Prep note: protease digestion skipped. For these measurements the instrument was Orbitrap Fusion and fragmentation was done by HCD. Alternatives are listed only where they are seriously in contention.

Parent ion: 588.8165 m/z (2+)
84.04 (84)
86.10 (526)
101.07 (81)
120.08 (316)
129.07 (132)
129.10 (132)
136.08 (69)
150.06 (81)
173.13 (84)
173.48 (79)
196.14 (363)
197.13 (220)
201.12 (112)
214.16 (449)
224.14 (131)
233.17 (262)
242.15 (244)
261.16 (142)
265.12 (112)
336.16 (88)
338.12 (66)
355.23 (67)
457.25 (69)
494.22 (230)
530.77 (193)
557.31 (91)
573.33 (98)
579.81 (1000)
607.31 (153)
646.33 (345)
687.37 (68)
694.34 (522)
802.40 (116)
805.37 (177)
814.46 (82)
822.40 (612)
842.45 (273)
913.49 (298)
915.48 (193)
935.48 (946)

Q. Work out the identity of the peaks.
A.
150.06 → y1+
338.12 → y3+
494.22 → y4+
607.31 → y5+
694.34 → y6+
822.40 → y7+
935.48 → y8+
242.15 → b2+
355.23 → b3+
805.37 → y7-NH3+
224.14 → b2-H2O+
101.07 → a1+
214.16 → a2+
579.81 → precursor-H2O++
173.13 → int SI-CO
201.12 → int SI
84.04 → imm. Q-NH3
86.10 → imm. L/I

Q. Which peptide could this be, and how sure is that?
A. QIIQSIRMGM
Probability correct: 0.99
Runners-up: n/a

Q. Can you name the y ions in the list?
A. y1, y3, y4, y5, y6, y7 and y8.

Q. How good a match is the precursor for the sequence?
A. The expected m/z is 588.8150, making the error +2.5 ppm.